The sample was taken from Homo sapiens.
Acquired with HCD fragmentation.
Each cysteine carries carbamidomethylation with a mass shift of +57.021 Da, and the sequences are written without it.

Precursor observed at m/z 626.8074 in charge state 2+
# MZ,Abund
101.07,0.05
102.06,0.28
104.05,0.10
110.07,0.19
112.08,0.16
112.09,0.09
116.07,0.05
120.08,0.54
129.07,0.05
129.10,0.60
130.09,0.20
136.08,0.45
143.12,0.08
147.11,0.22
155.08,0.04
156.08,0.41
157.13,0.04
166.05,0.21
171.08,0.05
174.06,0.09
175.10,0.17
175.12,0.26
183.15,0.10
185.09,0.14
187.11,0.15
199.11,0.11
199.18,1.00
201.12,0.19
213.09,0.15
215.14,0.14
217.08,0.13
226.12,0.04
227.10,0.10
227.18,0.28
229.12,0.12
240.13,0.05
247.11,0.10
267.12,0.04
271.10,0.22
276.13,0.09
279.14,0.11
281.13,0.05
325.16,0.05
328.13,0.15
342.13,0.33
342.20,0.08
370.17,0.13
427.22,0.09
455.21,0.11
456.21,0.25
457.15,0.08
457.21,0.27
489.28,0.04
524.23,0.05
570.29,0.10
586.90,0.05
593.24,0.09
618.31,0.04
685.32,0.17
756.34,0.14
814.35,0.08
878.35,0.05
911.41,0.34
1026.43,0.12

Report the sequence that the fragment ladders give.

Precursor at m/z 626.8074 and 2+, hence neutral mass 1251.600 Da.

Take water plus a proton (19.018) as the start and read the y series from the C-terminus:
y1 156.08: +137.06 = H
y2 271.10: +115.02 = D
y3 370.17: +99.07 = V
y4 457.21: +87.04 = S
y5 570.29: +113.08 = L/I
y6 685.32: +115.03 = D
y7 814.35: +129.03 = E
y8 911.41: +97.06 = P
y9 1026.43: +115.02 = D
Between the last y ion and the whole peptide (MH+): 226.18 = perhaps L/I + L/I

Series: b; read from: N-terminus; start: a proton (1.007):
b2 227.18: +226.17 = perhaps L/I + L/I
b3 342.20: +115.02 = D

Sequence with mass gaps: (226.17 Da)DPEDLSVDH. Any L could be I.

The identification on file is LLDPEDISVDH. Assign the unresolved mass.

226.17 Da is LL, whose residues add up to 226.168.
The peptide's calculated mass is 1251.598 Da.

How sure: very strong
Assigned peaks: {"102.06": "immonium E", "110.07": "immonium H", "156.08": "y1", "199.18": "a2", "227.18": "b2", "271.10": "y2", "342.13": "int DPE", "342.20": "b3", "370.17": "y3", "455.21": "int LDPE", "456.21": "y8 2+", "457.15": "int DPED", "457.21": "y4", "570.29": "y5", "685.32": "y6", "814.35": "y7", "911.41": "y8", "1026.43": "y9"}